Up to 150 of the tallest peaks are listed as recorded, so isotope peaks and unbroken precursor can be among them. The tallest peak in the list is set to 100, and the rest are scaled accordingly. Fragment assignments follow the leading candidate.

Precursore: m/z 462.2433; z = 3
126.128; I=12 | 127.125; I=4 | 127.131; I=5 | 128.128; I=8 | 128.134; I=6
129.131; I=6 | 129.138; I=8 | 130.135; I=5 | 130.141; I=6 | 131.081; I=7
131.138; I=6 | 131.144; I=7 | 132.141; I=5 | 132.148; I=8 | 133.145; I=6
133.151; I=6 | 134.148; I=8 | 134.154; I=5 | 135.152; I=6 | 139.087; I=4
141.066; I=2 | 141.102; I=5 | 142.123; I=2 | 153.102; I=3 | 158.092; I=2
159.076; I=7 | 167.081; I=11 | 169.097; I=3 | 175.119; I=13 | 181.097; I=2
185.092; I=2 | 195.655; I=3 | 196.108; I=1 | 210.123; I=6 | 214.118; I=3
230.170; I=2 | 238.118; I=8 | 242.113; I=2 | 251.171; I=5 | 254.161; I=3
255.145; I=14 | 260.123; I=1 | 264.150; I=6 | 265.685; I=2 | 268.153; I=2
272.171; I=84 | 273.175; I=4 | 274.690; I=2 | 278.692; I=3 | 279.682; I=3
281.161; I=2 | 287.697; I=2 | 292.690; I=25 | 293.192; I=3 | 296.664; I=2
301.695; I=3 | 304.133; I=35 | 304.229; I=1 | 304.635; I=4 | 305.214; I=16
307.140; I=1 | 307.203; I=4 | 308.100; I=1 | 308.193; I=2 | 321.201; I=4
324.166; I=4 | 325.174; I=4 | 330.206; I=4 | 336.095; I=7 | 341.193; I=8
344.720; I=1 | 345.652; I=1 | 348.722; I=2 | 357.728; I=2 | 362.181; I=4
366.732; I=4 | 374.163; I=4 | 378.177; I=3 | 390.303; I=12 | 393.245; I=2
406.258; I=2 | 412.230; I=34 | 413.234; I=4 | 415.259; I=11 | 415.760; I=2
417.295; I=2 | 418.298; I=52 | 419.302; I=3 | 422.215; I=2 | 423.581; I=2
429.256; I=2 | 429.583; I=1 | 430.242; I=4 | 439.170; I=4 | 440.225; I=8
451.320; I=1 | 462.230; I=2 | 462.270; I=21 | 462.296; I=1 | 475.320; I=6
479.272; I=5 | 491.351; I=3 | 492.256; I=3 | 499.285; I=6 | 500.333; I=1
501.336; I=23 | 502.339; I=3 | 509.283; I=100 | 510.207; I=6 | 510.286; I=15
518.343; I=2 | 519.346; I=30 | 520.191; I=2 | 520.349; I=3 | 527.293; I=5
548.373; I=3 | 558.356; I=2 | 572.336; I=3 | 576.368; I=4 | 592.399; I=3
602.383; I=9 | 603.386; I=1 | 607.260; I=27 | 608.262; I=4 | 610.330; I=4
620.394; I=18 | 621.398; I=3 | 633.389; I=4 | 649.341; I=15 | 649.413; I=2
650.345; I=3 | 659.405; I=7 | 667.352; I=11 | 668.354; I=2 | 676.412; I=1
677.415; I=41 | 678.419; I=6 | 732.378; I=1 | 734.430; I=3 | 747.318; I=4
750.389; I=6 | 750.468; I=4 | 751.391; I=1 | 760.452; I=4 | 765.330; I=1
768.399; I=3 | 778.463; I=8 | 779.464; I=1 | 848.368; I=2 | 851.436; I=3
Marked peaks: 126.128 reporter, 127.125 reporter, 127.131 reporter, 128.128 reporter, 128.134 reporter, 129.131 reporter, 129.138 reporter, 130.135 reporter, 130.141 reporter, 131.081 internal TG-CO, 131.138 reporter, 131.144 reporter, 132.141 reporter, 132.148 reporter, 133.145 reporter, 133.151 reporter, 134.148 reporter, 134.154 reporter, 135.152 reporter, 141.066 internal TG-H2O, 141.102 internal PA-CO, 158.092 y1-NH3, 159.076 internal TG, 169.097 internal PA, 175.119 y1, 242.113 internal TTG-H2O, 254.161 y2-H2O, 255.145 y2-NH3, 260.123 internal TTG, 272.171 y2, 273.175 y2 isotope, 304.133 y5^2, 304.635 y5^2 isotope, 305.214 cleaved tag, 336.095 internal PAS[+79.9663], 341.193 y3-H3PO4, 345.652 y6-H2O^2, 374.163 y7-H2O^2, 390.303 a1, 412.230 y4-H3PO4, 413.234 y4-H3PO4 isotope, 418.298 b1, 419.302 b1 isotope, 429.583 prec-H3PO4^3, 439.170 y3, 491.351 a2, 501.336 b2-H2O, 502.339 b2-H2O isotope, 509.283 y5-H3PO4, 510.207 y4, 510.286 y5-H3PO4 isotope, 519.346 b2, 520.349 b2 isotope, 592.399 a3, 602.383 b3-H2O, 603.386 b3-H2O isotope, 607.260 y5, 608.262 y5 isotope, 610.330 y6-H3PO4, 620.394 b3, 621.398 b3 isotope, 659.405 b4-H2O, 667.352 y7-H3PO4, 668.354 y7-H3PO4 isotope, 677.415 b4, 678.419 b4 isotope, 747.318 y7-H2O, 750.468 a5, 760.452 b5-H2O, 765.330 y7, 768.399 y8-H3PO4, 778.463 b5, 779.464 b5 isotope, 848.368 y8-H2O
Possible identities:
1) [+304.2071]-LTTGTPAS[+79.9663]PR: near certain, 99%
Modified residues: a TMTpro tag on the N-terminus and phosphorylation on S8 | Formula: C50[13C]7H99N14[15N]2O21P | Calculated mass: 1383.7084 Da | Precursor error: -0.2 ppm | Cleavages seen: 9 of 9 | From protein: GAS2-like protein 1 (GAS2L1, Q99501) | Protein positions: 387-396 | Protein's organism: Homo sapiens | Measured neutral mass: 1383.708 Da

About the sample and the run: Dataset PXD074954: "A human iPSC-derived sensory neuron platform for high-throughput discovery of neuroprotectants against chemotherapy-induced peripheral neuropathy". Organism(s): Homo sapiens. The study builds a human iPSC-derived sensory neuron model of paclitaxel-induced axon degeneration and screens kinase inhibitors for neuroprotection, identifying STE20 kinases (MAP4K4, MINK1, TNIK) as targets. This dataset holds the 24 high-pH reversed-phase fractions of one TMTpro 18plex phosphoproteome multiplex, in which the compared conditions are mixed within each run. Sample details: run type: fraction series; extract: Fe-NTA phosphopeptide enrichment; fraction: 20. Protease: trypsin. Fragmentation by HCD; spectra measured on Orbitrap Ascend.